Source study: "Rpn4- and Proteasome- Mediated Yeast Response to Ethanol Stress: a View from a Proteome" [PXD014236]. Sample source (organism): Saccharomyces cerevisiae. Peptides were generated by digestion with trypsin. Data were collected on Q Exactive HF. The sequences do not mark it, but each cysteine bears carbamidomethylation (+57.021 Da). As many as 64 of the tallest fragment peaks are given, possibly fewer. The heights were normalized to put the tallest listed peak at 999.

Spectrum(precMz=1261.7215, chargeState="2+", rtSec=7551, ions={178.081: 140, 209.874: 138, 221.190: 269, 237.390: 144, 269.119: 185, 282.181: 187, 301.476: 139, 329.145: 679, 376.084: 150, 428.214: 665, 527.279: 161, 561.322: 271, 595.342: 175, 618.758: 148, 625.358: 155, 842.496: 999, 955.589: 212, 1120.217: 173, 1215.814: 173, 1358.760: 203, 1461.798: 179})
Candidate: VVNDVIGIELLSDSLLPAITELAK (60%)
Annotated peaks:
561.322  y5
842.496  y8
955.589  y9
428.214  b4
527.279  b5
282.181  internal LPA
329.145  internal VND
625.358  internal PAITEL